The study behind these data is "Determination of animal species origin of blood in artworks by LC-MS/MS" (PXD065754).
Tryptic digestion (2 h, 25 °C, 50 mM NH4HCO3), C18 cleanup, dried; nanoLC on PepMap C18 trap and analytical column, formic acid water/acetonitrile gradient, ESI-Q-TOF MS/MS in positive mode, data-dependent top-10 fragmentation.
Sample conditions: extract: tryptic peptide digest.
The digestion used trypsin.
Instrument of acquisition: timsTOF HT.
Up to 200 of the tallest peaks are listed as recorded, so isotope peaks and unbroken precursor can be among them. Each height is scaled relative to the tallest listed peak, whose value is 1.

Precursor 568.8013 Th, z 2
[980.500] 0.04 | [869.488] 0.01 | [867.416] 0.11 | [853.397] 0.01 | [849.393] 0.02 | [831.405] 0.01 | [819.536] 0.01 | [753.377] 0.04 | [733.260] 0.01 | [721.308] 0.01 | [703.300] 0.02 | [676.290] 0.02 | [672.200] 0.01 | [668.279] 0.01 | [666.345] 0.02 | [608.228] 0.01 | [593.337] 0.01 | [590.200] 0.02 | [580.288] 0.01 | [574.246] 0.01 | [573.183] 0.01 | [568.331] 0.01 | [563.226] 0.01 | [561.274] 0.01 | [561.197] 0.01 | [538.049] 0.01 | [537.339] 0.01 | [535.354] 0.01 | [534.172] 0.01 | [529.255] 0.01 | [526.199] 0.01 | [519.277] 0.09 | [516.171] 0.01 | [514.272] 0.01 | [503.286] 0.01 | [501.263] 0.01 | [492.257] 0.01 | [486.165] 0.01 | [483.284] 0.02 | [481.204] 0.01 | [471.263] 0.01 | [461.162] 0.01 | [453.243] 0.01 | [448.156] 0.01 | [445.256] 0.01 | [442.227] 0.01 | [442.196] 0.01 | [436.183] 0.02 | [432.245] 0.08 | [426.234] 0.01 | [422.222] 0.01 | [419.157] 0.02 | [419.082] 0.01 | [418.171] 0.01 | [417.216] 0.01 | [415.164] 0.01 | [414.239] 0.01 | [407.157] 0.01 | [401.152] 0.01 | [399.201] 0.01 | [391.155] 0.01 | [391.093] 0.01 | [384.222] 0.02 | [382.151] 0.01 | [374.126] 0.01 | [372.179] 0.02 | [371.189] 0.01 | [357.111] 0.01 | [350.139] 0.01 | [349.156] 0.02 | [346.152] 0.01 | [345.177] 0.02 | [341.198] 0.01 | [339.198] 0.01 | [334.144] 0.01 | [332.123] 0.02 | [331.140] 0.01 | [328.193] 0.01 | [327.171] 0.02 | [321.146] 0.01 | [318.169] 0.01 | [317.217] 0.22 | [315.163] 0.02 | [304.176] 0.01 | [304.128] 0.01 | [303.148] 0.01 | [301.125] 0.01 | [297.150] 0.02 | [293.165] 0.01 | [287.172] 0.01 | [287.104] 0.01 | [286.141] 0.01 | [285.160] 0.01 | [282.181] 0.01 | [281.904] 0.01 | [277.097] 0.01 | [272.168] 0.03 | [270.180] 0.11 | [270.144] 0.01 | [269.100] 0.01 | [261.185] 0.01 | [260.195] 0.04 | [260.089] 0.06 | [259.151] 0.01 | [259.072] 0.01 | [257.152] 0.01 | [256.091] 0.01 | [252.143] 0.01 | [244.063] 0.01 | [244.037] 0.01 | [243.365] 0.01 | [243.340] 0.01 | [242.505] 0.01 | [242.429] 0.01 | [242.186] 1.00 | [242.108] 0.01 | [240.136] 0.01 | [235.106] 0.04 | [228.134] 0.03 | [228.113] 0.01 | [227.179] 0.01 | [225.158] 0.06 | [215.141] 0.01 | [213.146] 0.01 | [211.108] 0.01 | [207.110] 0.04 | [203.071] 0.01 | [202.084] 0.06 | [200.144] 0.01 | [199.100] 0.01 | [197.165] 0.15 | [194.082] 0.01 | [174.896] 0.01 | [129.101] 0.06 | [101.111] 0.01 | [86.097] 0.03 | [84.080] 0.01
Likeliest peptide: [+57.0215]-VLNSFSDGLK
Match probability: 90%
Also possible: -
Mods: carbamidomethylation on the N-terminus
Theoretical neutral mass: 1135.5873 Da
Error: +0.6 ppm
Matched intensity: 64%
Bonds covered: 8 of 9
Residues the ladder does not order: L9-K10
What each peak is: imm(K-17) 84.080, imm(L/I) 86.097, a1 129.101, internal-SF-28 207.110, internal-LN 228.134, internal-SF 235.106, a2 242.186, internal-SDG 260.089, y2 260.195, b2 270.180, internal-DGL 286.141, internal-LNS 315.163, y3 317.217, b3 384.222, internal-FSDG 407.157, y4-18 414.239, y4 432.245, internal-NSFS 436.183, b4-18 453.243, y5-18 501.263, y5 519.277, y6 666.345, y7 753.377, y8 867.416, y9 980.500